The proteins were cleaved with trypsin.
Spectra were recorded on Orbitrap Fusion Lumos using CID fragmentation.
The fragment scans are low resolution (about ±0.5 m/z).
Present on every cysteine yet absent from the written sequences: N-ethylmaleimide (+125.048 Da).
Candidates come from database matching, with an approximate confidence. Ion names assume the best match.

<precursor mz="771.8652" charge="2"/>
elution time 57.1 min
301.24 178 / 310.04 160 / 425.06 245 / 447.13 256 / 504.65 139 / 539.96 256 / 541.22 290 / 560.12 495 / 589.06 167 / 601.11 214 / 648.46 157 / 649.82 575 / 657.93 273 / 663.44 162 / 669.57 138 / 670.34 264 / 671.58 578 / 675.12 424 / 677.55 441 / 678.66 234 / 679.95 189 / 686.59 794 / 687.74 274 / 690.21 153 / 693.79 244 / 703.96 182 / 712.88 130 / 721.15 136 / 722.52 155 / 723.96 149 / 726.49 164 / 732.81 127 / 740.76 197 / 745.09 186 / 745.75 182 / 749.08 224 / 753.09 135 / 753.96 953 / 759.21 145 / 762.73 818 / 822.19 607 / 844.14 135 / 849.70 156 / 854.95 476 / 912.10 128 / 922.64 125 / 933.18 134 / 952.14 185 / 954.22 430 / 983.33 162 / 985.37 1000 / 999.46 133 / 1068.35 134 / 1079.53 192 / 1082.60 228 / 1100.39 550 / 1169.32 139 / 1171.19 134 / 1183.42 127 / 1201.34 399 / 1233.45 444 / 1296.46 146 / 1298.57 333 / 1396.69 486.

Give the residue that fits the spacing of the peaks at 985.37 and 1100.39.
The gap is 115.02, which matches aspartate (D), residue mass 115.03.

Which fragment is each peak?
310.04 is y2 +YK, 447.13 is y3 +H, 560.12 is y4 +L, 675.12 is y5 +D, 822.19 is y6 +F, 985.37 is y7 +Y, 1100.39 is y8 +D, 1201.34 is y9 +T, 601.11 is y9++, 686.59 is y11++ +GN, 721.15 is b7, 983.33 is b9 +FD, 1233.45 is b11 +LH, 1396.69 is b12 +Y, 1183.42 is y9-H2O, 425.06 is b5-H2O, 541.22 is b6-NH3, 762.73 is precursor-H2O++

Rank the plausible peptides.
GLGNTDYFDLHYK (confidence 0.99)

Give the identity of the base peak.
Ion: y7. m/z: 985.37. Corresponds to the last 7 residues (YFDLHYK), charge 1+.